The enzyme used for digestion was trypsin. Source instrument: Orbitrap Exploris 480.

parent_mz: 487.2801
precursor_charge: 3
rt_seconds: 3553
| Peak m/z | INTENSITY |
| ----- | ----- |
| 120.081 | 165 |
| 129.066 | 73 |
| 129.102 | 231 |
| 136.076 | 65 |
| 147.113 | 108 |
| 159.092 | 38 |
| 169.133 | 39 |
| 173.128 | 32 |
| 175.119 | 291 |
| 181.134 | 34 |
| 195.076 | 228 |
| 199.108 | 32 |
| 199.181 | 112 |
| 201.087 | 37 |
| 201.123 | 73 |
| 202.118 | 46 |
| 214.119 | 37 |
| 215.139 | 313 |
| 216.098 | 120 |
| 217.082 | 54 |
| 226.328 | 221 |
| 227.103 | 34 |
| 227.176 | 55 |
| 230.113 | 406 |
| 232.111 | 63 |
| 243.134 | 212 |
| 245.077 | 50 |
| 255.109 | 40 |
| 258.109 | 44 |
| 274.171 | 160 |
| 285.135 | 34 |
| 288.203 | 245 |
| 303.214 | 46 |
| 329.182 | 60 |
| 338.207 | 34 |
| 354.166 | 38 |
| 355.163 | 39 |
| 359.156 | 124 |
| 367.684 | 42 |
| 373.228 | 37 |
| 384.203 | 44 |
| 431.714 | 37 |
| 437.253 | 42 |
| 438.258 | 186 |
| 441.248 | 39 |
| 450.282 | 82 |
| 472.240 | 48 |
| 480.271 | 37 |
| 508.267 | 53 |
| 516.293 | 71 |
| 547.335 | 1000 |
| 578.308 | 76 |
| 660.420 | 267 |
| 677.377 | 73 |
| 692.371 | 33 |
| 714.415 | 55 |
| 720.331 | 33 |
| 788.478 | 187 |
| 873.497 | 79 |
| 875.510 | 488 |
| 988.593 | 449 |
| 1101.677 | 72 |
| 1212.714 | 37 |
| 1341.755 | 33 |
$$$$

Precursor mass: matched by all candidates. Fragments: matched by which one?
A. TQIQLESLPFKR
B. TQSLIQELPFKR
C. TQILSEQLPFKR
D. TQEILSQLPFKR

TQEILSQLPFKR, option D. Matched b and y ions per candidate: 7 for A, 7 for B, 8 for C and 14 for D.

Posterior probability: 99%
Peak annotations: 175.119 (y1) | 303.214 (y2) | 450.282 (y3) | 547.335 (y4) | 274.171 (y4^2+) | 660.420 (y5) | 788.478 (y6) | 875.510 (y7) | 438.258 (y7^2+) | 988.593 (y8) | 1101.677 (y9) | 230.113 (b2) | 359.156 (b3) | 472.240 (b4) | 1212.714 (y10-H2O) | 1341.755 (y11-NH3) | 202.118 (a2) | 173.128 (int. LS-CO) | 199.181 (int. IL-CO) | 201.123 (int. LS) | 215.139 (int. EI-CO) | 216.098 (int. SQ) | 227.176 (int. IL) | 243.134 (int. EI) | 258.109 (int. QE) | 329.182 (int. LSQ) | 120.081 (Imm-F)